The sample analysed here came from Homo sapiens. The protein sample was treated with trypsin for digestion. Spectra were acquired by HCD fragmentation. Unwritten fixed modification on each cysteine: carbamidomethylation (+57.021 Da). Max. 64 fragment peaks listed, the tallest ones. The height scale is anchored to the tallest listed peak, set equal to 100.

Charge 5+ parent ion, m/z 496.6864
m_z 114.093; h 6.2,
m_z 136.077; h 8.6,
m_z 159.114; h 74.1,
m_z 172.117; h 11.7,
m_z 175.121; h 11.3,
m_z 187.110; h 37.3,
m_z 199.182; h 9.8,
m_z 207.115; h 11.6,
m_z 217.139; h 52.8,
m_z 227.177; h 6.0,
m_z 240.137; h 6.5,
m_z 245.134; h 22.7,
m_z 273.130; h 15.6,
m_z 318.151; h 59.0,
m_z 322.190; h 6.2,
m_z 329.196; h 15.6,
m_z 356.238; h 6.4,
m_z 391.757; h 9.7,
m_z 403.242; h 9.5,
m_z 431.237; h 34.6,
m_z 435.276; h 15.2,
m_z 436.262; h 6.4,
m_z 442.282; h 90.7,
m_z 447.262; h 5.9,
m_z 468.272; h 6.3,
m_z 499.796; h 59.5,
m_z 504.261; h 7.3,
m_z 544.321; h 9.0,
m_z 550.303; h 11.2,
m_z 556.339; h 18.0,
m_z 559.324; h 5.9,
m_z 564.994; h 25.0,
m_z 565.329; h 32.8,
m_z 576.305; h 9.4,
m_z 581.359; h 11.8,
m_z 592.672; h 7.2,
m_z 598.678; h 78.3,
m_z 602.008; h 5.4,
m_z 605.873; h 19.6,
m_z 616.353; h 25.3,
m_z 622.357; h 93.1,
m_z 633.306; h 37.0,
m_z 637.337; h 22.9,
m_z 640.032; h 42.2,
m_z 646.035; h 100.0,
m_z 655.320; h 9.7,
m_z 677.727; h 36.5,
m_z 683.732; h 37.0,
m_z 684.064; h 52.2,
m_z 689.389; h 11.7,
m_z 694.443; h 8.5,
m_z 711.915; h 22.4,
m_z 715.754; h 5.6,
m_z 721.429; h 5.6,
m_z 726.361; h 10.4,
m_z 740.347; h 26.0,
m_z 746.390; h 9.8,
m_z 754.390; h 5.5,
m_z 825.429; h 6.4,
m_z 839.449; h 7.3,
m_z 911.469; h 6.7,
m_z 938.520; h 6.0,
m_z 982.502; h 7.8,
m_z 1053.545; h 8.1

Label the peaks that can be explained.
y1	175.121
y3	329.196
y6++	356.238
y7++	391.757
y8++	442.282
y9++	499.796
y10++	556.339
y11++	605.873
y13++	711.915
y15+++	564.994
y16+++	598.678
y17+++	622.357
y18+++	646.035
y19+++	683.732
y20+++	721.429
b2	187.110
b3	318.151
b4	431.237
b5	544.321
y4-NH3	468.272
y5-NH3	581.359
y6-NH3	694.443
a2	159.114
a4	403.242
int II-CO	199.182
int MI-CO	217.139
int II	227.177
int MI	245.134
y15+++ 13C	565.329
y19+++ 13C	684.064

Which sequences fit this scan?
SVMIIAATNRPDVLDTALLRPGR, probability 99%